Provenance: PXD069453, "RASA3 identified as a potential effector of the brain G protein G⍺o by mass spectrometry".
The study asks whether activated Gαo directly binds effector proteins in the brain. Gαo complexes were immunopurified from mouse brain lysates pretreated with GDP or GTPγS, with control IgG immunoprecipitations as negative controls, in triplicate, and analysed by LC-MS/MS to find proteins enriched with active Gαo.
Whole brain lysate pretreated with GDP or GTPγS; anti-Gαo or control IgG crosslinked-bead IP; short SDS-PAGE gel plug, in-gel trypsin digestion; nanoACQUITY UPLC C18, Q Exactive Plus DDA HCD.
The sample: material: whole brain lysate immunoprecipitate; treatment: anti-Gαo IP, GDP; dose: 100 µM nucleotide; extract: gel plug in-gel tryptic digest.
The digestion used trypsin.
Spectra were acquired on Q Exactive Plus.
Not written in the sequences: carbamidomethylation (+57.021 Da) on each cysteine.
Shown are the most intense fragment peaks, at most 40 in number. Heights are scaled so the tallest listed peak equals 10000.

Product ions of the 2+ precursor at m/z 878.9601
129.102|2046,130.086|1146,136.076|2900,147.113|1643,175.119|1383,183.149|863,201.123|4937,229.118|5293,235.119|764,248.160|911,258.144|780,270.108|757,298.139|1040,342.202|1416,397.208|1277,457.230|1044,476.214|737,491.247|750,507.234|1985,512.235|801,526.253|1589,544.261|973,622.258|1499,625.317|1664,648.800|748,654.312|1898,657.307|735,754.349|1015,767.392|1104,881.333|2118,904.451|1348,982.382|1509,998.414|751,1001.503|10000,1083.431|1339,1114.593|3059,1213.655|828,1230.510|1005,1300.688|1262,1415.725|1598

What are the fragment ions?
147.113  y1
248.160  y2
491.247  y4
654.312  y5
767.392  y6
904.451  y7
1001.503  y8
1114.593  y9
1213.655  y10
1300.688  y11
1415.725  y12
229.118  b2
342.202  b3
457.230  b4
544.261  b5
129.102  y1-H2O
130.086  y1-NH3
526.253  b5-H2O
625.317  b6-H2O
201.123  a2
235.119  internal PH
754.349  internal PHLYNE
136.076  imm. Y

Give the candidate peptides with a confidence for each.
{"DLLDSVLPHLYNETK": "99%"}

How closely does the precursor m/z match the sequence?
We calculate m/z 878.9594, so the error is +0.8 ppm.

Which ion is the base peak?
The ion y8 gives the peak at m/z 1001.503; it corresponds to the last 8 residues (PHLYNETK), charge 1+.

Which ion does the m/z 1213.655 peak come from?
The m/z 1213.655 peak is y10, meaning the last 10 residues (VLPHLYNETK), charge 1+.

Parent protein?
Cullin-associated NEDD8-dissociated protein 1 (Cand1, Q6ZQ38), residues 1043 to 1057.